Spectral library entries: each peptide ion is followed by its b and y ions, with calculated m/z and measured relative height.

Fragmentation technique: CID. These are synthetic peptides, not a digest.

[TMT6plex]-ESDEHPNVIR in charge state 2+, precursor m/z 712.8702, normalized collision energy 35
[288.203, 10] <y2>
[359.213, 130] <b1>
[387.271, 20] <y3>
[414.190, 20] <b5^2>
[446.245, 100] <b2>
[462.717, 30] <b6^2>
[490.251, 90] <y8^2>
[501.314, 30] <y4>
[519.738, 160] <b7^2>
[561.272, 999] <b3>
[569.272, 210] <b8^2>
[598.367, 300] <y5>
[625.814, 130] <b9^2>
[690.314, 509] <b4>
[735.426, 559] <y6>
[827.373, 340] <b5>
[864.469, 689] <y7>
[979.496, 80] <y8>
[1038.469, 30] <b7>
[1066.528, 180] <y9>
[1137.537, 50] <b8>
[1250.621, 150] <b9>

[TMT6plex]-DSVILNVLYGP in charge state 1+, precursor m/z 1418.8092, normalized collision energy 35
[432.229, 30] <b2>
[531.298, 100] <b3>
[644.382, 190] <b4>
[757.466, 220] <b5>
[871.509, 490] <b6>
[970.577, 829] <b7>
[1083.661, 999] <b8>
[1246.724, 899] <b9>
[1303.746, 659] <b10>

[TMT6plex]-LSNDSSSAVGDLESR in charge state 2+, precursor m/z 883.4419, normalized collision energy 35
[262.151, 140] <y2>
[343.254, 110] <b1>
[391.194, 10] <y3>
[430.286, 80] <b2>
[504.278, 639] <y4>
[544.329, 80] <b3>
[554.267, 10] <y11^2>
[619.305, 30] <y5>
[659.356, 999] <b4>
[668.802, 10] <y13^2>
[676.326, 150] <y6>
[746.388, 60] <b5>
[775.394, 70] <y7>
[833.420, 100] <b6>
[846.432, 60] <y8>
[920.452, 100] <b7>
[933.464, 70] <y9>
[991.489, 220] <b8>
[1020.496, 90] <y10>
[1090.558, 310] <b9>
[1107.528, 959] <y11>
[1147.579, 70] <b10>
[1222.555, 70] <y12>
[1262.606, 759] <b11>
[1336.598, 80] <y13>
[1375.690, 70] <b12>
[1423.630, 220] <y14>
[1504.733, 230] <b13>
[1591.765, 70] <b14>

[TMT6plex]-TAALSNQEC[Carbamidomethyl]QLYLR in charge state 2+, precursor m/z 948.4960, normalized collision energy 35
[288.203, 30] <y2>
[331.218, 240] <b1>
[402.255, 440] <b2>
[451.266, 100] <y3>
[473.292, 799] <b3>
[564.350, 110] <y4>
[586.376, 669] <b4>
[612.296, 20] <y9^2>
[655.812, 80] <y10^2>
[673.408, 310] <b5>
[692.409, 120] <y5>
[787.451, 210] <b6>
[852.440, 549] <y6>
[915.510, 260] <b7>
[981.482, 220] <y7>
[1044.552, 490] <b8>
[1109.541, 220] <y8>
[1204.583, 130] <b9>
[1223.584, 390] <y9>
[1310.616, 999] <y10>
[1332.641, 190] <b10>
[1423.700, 490] <y11>
[1445.726, 200] <b11>
[1494.737, 320] <y12>
[1565.774, 370] <y13>
[1608.789, 120] <b12>
[1721.873, 160] <b13>

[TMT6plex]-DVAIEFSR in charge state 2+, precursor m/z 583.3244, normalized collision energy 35
[175.119, 60] <y1>
[262.151, 20] <y2>
[345.197, 360] <b1>
[409.219, 599] <y3>
[444.266, 170] <b2>
[515.303, 320] <b3>
[538.262, 60] <y4>
[628.387, 380] <b4>
[651.346, 80] <y5>
[722.383, 220] <y6>
[757.429, 999] <b5>
[821.452, 360] <y7>
[904.498, 230] <b6>
[991.530, 140] <b7>

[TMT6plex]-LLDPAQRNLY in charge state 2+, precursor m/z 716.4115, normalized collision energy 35
[343.254, 60] <b1>
[456.338, 50] <b2>
[512.311, 20] <b7^2>
[569.333, 50] <b8^2>
[571.365, 979] <b3>
[625.875, 90] <b9^2>
[693.368, 10] <y5>
[739.455, 20] <b5>
[861.458, 999] <y7>
[867.514, 20] <b6>
[976.485, 20] <y8>
[1089.569, 30] <y9>

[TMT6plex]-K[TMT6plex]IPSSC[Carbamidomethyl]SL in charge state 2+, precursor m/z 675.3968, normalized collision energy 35
[219.134, 10] <y2>
[379.165, 30] <y3>
[442.802, 250] <b4^2>
[466.197, 10] <y4>
[486.318, 160] <b5^2>
[566.333, 859] <b6^2>
[587.428, 999] <b1>
[609.849, 679] <b7^2>
[650.281, 639] <y6>
[700.512, 699] <b2>
[763.365, 220] <y7>
[884.597, 90] <b4>
[971.629, 100] <b5>
[1131.660, 20] <b6>

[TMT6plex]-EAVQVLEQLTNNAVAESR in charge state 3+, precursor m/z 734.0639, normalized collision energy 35
[231.619, 16] <y4^2>
[262.151, 468] <y2>
[359.213, 47] <b1>
[373.693, 16] <y7^2>
[391.194, 296] <y3>
[430.250, 31] <b2>
[462.231, 937] <y4>
[481.239, 31] <y9^2>
[529.318, 156] <b3>
[537.781, 94] <y10^2>
[561.299, 359] <y5>
[601.810, 94] <y11^2>
[632.336, 250] <y6>
[657.377, 265] <b4>
[666.331, 62] <y12^2>
[722.873, 328] <y13^2>
[746.379, 203] <y7>
[756.445, 390] <b5>
[836.437, 31] <y15^2>
[860.422, 328] <y8>
[869.529, 999] <b6>
[885.971, 16] <y16^2>
[921.489, 31] <y17^2>
[961.470, 655] <y9>
[998.572, 203] <b7>
[1074.554, 62] <y10>
[1126.631, 172] <b8>
[1202.612, 16] <y11>
[1239.715, 94] <b9>
[1340.762, 31] <b10>
[1454.805, 16] <b11>

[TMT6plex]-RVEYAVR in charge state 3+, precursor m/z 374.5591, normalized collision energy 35
[137.597, 10] <y2^2>
[173.116, 100] <y3^2>
[175.119, 999] <y1>
[193.639, 130] <b1^2>
[243.174, 110] <b2^2>
[254.648, 120] <y4^2>
[274.187, 340] <y2>
[307.695, 390] <b3^2>
[319.169, 80] <y5^2>
[345.224, 889] <y3>
[368.703, 330] <y6^2>
[389.226, 170] <b4^2>
[424.745, 480] <b5^2>
[474.279, 549] <b6^2>
[485.340, 50] <b2>
[508.288, 480] <y4>
[614.382, 40] <b3>
[637.330, 30] <y5>
[736.399, 50] <y6>
[777.446, 20] <b4>
[848.483, 60] <b5>

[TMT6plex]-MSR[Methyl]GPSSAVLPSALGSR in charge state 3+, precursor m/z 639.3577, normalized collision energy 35
[309.683, 40] <b3^2>
[319.172, 40] <y3>
[338.194, 40] <b4^2>
[344.193, 160] <y7^2>
[361.211, 30] <b1>
[400.735, 40] <y8^2>
[430.237, 110] <b6^2>
[432.257, 50] <y4>
[448.243, 30] <b2>
[450.269, 20] <y9^2>
[473.753, 100] <b7^2>
[485.788, 30] <y10^2>
[503.294, 70] <y5>
[509.271, 330] <b8^2>
[529.304, 40] <y11^2>
[558.805, 899] <b9^2>
[572.820, 120] <y12^2>
[590.326, 190] <y6>
[615.347, 969] <b10^2>
[618.359, 320] <b3>
[621.346, 90] <y13^2>
[649.857, 10] <y14^2>
[663.874, 30] <b11^2>
[687.378, 999] <y7>
[707.390, 130] <b12^2>
[734.915, 160] <y15^2>
[742.908, 240] <b13^2>
[772.434, 30] <b5>
[778.431, 70] <y16^2>
[799.450, 90] <b14^2>
[800.462, 280] <y8>
[827.961, 50] <b15^2>
[859.466, 20] <b6>
[871.477, 130] <b16^2>
[899.531, 120] <y9>
[970.568, 60] <y10>
[1017.535, 40] <b8>
[1057.600, 20] <y11>
[1116.603, 60] <b9>
[1229.687, 70] <b10>
[1241.685, 20] <y13>
[1298.706, 20] <y14>

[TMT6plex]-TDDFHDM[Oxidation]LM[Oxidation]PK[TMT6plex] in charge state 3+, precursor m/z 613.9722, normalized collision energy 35
[376.276, 100] <y1>
[423.203, 67] <b5^2>
[446.245, 67] <b2>
[473.328, 999] <y2>
[480.717, 333] <b6^2>
[554.234, 666] <b7^2>
[561.272, 699] <b3>
[566.788, 33] <y7^2>
[620.364, 133] <y3>
[640.322, 599] <y8^2>
[684.294, 733] <b9^2>
[708.340, 100] <b4>
[733.448, 100] <y4>
[845.399, 100] <b5>
[880.483, 33] <y5>
[960.426, 67] <b6>
[995.510, 33] <y6>

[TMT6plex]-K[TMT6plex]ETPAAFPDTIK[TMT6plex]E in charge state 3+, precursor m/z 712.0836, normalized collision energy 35
[294.218, 10] <b1^2>
[358.739, 150] <b2^2>
[360.229, 20] <y4^2>
[409.263, 200] <b3^2>
[457.789, 70] <b4^2>
[466.269, 190] <y6^2>
[493.308, 509] <b5^2>
[505.318, 260] <y2>
[528.826, 839] <b6^2>
[539.803, 100] <y7^2>
[587.428, 40] <b1>
[602.361, 909] <b7^2>
[618.402, 100] <y3>
[650.887, 30] <b8^2>
[659.366, 60] <y10^2>
[716.471, 20] <b2>
[719.450, 240] <y4>
[758.924, 60] <b10^2>
[774.411, 10] <y12^2>
[815.466, 40] <b11^2>
[817.518, 90] <b3>
[834.477, 140] <y5>
[914.571, 20] <b4>
[931.530, 999] <y6>
[985.608, 40] <b5>
[1056.645, 170] <b6>
[1078.598, 110] <y7>
[1149.635, 50] <y8>
[1203.714, 210] <b7>
[1317.725, 60] <y10>
[1418.773, 10] <y11>

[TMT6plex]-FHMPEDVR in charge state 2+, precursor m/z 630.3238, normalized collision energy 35
[274.187, 659] <y2>
[377.239, 50] <b1>
[389.214, 30] <y3>
[493.734, 80] <b6^2>
[514.298, 80] <b2>
[543.268, 30] <b7^2>
[615.310, 80] <y5>
[645.338, 130] <b3>
[746.350, 40] <y6>
[871.433, 50] <b5>
[883.409, 80] <y7>
[986.460, 999] <b6>
[1085.529, 30] <b7>

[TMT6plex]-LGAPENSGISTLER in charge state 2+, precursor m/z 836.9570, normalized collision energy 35
[343.254, 200] <b1>
[400.276, 370] <b2>
[417.246, 20] <y3>
[471.313, 549] <b3>
[518.293, 30] <y4>
[568.366, 20] <b4>
[601.804, 20] <y11^2>
[605.325, 80] <y5>
[697.408, 180] <b5>
[718.409, 20] <y6>
[775.431, 70] <y7>
[811.451, 80] <b6>
[862.463, 80] <y8>
[898.483, 60] <b7>
[955.505, 150] <b8>
[976.506, 240] <y9>
[1068.589, 180] <b9>
[1105.548, 40] <y10>
[1155.621, 60] <b10>
[1202.601, 999] <y11>
[1256.668, 50] <b11>
[1273.638, 110] <y12>
[1330.660, 500] <y13>
[1369.752, 40] <b12>
[1498.795, 220] <b13>